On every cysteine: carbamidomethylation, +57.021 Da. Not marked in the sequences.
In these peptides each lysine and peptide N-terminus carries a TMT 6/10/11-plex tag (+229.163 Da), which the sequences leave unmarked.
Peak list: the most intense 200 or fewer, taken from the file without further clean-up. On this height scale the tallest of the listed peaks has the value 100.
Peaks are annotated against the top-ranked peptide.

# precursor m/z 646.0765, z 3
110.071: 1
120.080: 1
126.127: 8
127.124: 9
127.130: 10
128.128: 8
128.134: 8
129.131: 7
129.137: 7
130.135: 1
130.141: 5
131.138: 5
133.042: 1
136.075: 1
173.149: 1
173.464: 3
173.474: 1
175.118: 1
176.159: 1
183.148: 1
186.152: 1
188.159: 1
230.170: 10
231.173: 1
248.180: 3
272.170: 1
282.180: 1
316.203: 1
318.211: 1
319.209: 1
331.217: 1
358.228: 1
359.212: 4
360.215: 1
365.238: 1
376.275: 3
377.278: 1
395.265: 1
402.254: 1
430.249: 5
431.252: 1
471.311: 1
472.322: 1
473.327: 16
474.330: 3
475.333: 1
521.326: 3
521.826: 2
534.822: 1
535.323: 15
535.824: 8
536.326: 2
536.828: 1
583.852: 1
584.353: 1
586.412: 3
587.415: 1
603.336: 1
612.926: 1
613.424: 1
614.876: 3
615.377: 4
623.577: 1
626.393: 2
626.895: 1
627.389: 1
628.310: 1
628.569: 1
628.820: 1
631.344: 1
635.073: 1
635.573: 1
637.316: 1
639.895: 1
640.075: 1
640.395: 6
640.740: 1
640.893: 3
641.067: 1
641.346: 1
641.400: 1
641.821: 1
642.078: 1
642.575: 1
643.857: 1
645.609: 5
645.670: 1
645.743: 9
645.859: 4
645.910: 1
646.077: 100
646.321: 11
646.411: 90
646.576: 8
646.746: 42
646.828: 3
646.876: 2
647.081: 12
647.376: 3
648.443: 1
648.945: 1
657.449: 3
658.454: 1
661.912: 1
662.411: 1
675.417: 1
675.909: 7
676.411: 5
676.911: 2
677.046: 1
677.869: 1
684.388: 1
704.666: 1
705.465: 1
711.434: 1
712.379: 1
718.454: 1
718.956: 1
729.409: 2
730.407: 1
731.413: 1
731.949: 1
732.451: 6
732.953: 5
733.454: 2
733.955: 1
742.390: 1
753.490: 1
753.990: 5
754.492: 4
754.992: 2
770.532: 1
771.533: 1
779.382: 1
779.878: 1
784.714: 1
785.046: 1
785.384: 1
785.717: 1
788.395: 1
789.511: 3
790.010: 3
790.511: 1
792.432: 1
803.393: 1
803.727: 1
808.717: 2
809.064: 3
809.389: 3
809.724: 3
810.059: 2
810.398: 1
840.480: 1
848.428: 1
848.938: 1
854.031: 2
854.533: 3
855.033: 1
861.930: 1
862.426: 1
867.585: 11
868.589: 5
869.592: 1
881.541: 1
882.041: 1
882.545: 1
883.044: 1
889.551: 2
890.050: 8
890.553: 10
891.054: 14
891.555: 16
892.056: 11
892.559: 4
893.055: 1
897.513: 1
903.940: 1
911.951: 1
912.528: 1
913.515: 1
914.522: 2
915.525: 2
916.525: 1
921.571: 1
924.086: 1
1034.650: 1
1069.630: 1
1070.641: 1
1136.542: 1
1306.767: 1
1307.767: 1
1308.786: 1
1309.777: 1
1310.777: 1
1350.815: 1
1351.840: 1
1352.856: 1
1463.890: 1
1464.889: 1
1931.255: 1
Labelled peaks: 376.275 y1 +K; 473.327 y2 +P; 586.412 y3 +L; 657.449 y4 +A; 770.532 y5 +L; 867.585 y6 +P; 612.926 y7++ +K; 648.443 y8++ +A; 705.465 y9++ +N; 753.990 y10++ +P; 789.511 y11++ +A; 359.212 b1 +E; 430.249 b2 +A; 641.346 b4 +PN; 712.379 b5 +A; 1069.630 b6 +K; 535.323 b6++; 583.852 b7++ +P; 640.395 b8++ +L; 1350.815 b9 +A; 675.909 b9++; 1463.890 b10 +L; 732.451 b10++; 331.217 a1; 402.254 a2; 684.388 a5; 640.075 parent-H2O+++; 646.077 parent+++; 282.180 int. PLA; 395.265 int. PLAL; 230.170 cleaved tag; 126.127 reporter; 127.124 reporter; 127.130 reporter; 128.128 reporter; 128.134 reporter; 129.131 reporter; 129.137 reporter; 130.135 reporter; 130.141 reporter; 131.138 reporter; 231.173 cleaved tag isotope; 360.215 b1 isotope; 377.278 y1 isotope; 431.252 b2 isotope; 474.330 y2 isotope; 475.333 y2 2nd isotope; 535.824 b6++ isotope; 536.326 b6++ 2nd isotope; 536.828 b6++ 3rd isotope; 584.353 b7++ isotope; 587.415 y3 isotope; 613.424 y7++ isotope; 640.893 b8++ isotope; 641.400 b8++ 2nd isotope; 646.411 parent+++ isotope; 646.746 parent+++ 2nd isotope; 647.081 parent+++ 3rd isotope; 648.945 y8++ isotope; 658.454 y4 isotope; 676.411 b9++ isotope; 676.911 b9++ 2nd isotope; 732.953 b10++ isotope; 733.454 b10++ 2nd isotope; 733.955 b10++ 3rd isotope; 754.492 y10++ isotope; 754.992 y10++ 2nd isotope; 771.533 y5 isotope; 790.010 y11++ isotope; 790.511 y11++ 2nd isotope; 868.589 y6 isotope; 869.592 y6 2nd isotope; 1070.641 b6 isotope; 1464.889 b10 isotope
Possible sequences: {"EAPNAKPLALPK": "confident"}
Modifications: only the fixed ones
Calculated mass: 1935.2126 Da
Explained intensity: 69%
Bond coverage: 11 of 11
From protein: Iron-sulfur clusters transporter ATM1, mitochondrial (CTHT_0050000, G0SBE6)
Observed mass: 1935.208 Da
Order not shown by the fragments: none

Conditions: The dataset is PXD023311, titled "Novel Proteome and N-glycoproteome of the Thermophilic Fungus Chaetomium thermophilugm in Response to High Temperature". Derived from Thermochaetoides thermophila. The sample: strain: CGMCC 3.17990; material: mycelium; medium: CCM medium; time: 3 days growth; temperature: 30, 50 and 55 °C mixed in one TMT set; fraction: 17. Proteolysis was carried out with trypsin. The instrument was Q Exactive Plus, and the fragmentation method was HCD.